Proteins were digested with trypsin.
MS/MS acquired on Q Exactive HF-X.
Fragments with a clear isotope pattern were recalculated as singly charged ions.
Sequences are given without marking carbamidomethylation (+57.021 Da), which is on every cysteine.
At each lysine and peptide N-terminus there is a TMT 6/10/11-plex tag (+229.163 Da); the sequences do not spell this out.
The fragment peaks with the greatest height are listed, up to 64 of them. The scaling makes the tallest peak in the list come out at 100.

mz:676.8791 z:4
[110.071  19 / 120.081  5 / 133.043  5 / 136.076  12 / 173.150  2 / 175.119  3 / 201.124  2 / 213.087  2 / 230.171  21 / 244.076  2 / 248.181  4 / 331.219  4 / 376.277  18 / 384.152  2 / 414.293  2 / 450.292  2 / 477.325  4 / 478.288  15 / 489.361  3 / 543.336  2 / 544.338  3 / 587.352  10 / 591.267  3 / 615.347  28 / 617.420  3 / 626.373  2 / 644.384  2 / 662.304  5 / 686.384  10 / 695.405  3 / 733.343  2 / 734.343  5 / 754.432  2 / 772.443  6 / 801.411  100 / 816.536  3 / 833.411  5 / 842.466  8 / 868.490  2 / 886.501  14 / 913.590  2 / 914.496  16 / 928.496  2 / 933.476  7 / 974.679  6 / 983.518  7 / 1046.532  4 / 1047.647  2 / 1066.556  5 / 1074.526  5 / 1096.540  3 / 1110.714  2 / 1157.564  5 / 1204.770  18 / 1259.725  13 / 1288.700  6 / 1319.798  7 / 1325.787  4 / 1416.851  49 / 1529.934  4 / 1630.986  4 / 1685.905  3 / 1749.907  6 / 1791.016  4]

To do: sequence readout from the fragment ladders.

The precursor sits at m/z 676.8791 with charge 4+, so the neutral mass is 2703.487 Da.

With water plus a proton (19.018) as the starting point, the y ladder from the C-terminus reads:
y1 376.277: +357.259 = K(+229.16)
y2 489.361: +113.084 = L/I
y3 617.420: +128.059 = Q
y4 974.679: +357.259 = K(+229.16)
y6 1204.770: +230.091 = a gap (could be E + T, or M + V, in either order)
y7 1319.798: +115.028 = D
y8 1416.851: +97.053 = P
y9 1529.934: +113.083 = L/I
y10 1630.986: +101.052 = T
y11 1791.016: +160.030 = C(+57.02)
MH+ exceeds the last y ion by 913.48, corresponding to an open gap

b ions, from the N-terminus, starting at a proton (1.007):
b1 331.219: +330.212 = T with the terminal +229.16
b2 478.288: +147.069 = F
b3 615.347: +137.059 = H
b4 686.384: +71.037 = A
b5 801.411: +115.027 = D
b6 914.496: +113.085 = L/I
b7 1074.526: +160.030 = C(+57.02)

From these steps alone: TFHADLCTLPD[230.091 Da]KQLK. I and L are not distinguished.

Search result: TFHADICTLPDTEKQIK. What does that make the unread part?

230.091: TE, 230.090 by calculation
Calculated mass 2703.487 Da; observed 2703.487 Da.

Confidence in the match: confident, 99%
What each peak is:
  376.277 y_1+
  489.361 y_2+
  617.420 y_3+
  974.679 y_4+
  1204.770 y_6+
  1319.798 y_7+
  1416.851 y_8+
  1529.934 y_9+
  1630.986 y_10+
  1791.016 y_11+
  331.219 b_1+
  478.288 b_2+
  615.347 b_3+
  686.384 b_4+
  801.411 b_5+
  914.496 b_6+
  1074.526 b_7+
  1157.564 b_8-H2O+
  450.292 a_2+
  587.352 a_3+
  886.501 a_6+
  1046.532 a_7+
  213.087 internal-PD
  928.496 internal-PDTEKQ
  110.071 imm(H)
  120.081 imm(F)
  133.043 imm(C(cam))
  230.171 whole tag